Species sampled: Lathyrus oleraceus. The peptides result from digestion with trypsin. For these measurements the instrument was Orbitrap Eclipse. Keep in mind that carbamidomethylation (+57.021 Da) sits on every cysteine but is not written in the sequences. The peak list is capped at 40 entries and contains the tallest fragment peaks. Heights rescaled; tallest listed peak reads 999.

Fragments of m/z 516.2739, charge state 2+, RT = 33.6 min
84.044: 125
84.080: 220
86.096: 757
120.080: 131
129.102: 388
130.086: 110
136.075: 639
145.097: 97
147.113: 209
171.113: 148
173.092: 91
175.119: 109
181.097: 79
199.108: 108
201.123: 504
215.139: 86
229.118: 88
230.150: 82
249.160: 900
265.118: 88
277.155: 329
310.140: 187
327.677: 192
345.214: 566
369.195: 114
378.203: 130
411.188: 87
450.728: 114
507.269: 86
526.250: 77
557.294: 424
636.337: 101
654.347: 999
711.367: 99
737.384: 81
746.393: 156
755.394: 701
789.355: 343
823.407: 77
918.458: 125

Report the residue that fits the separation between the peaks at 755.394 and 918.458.
That is a gap of 163.064, so it matches tyrosine (Y) (residue mass 163.063).

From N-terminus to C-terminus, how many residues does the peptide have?
Number of residues: 9.

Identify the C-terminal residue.
That is lysine (K).

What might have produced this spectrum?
{"IYTPPDPTK": "confident, 99%"}

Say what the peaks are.
84.080,immonium K-NH3
86.096,immonium L/I
129.102,y1-H2O
130.086,y1-NH3
136.075,immonium Y
147.113,y1
171.113,TP-CO internal
181.097,TP-H2O internal
199.108,TP internal
230.150,y2-H2O
249.160,a2
265.118,YT internal
277.155,b2
310.140,PPD internal
327.677,y6²⁺
345.214,y3
369.195,y7-H2O²⁺
378.203,b3
411.188,TPPD internal
450.728,y8-H2O²⁺
507.269,parent-H2O²⁺
557.294,y5
636.337,y6-H2O
654.347,y6
737.384,y7-H2O
755.394,y7
918.458,y8

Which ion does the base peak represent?
mz=654.347; ion=y6; description=the last 6 residues (PPDPTK), charge 1+

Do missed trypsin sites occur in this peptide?
Missed sites: 0.

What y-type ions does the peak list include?
y1, y3, y5, y6, y7 and y8.

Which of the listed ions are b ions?
b2 and b3.